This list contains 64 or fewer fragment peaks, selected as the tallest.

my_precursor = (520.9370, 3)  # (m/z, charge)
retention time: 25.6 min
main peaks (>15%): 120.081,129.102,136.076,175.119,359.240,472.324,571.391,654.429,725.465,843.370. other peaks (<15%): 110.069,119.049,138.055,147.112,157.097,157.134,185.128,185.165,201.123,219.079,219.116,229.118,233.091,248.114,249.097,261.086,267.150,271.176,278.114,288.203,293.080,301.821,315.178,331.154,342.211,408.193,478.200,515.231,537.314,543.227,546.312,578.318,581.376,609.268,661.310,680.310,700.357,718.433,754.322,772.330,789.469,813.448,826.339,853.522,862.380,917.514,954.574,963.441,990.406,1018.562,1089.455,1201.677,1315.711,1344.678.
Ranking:
- YNQHTQAM(ox)VLAIR: 0.99
PTMs: oxidation on M8
Molecular formula: C67H109N21O20S
Calculated monoisotopic mass: 1559.7878 Da
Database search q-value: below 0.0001
Protein match: 26S proteasome regulatory subunit RPN1 (SMACR_04798, A0A8S9A7L0)
Neutral mass: 1559.789 Da
Order taken from the database: Y1-N2
Matched peaks: 110.069 (immonium H), 136.076 (immonium Y), 157.134 (int. LA-CO), 175.119 (y1), 185.128 (int. LA), 219.079 (int. AM(ox)), 261.086 (b2-NH3), 271.176 (y2-NH3), 278.114 (b2), 288.203 (y2), 342.211 (y3-NH3), 359.240 (y3), 472.324 (y4), 543.227 (b4), 571.391 (y5), 578.318 (y10(2+)), 654.429 (y6-CH4SO), 718.433 (y6), 725.465 (y7-CH4SO), 754.322 (b6-H2O), 772.330 (b6), 789.469 (y7), 826.339 (b7-NH3), 843.370 (b7), 853.522 (y8-CH4SO), 917.514 (y8), 954.574 (y9-CH4SO), 990.406 (b8), 1018.562 (y9)

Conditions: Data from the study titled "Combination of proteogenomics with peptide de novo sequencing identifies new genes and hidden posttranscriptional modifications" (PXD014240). Sample from Sordaria macrospora. The sample: strain: R19027 (wild type); genotype: wild type; genome: PRJNA391581; material: mycelium; time: 7 days; medium: BMM liquid medium; method: trypsin digestion, pH 8. Digested with trypsin.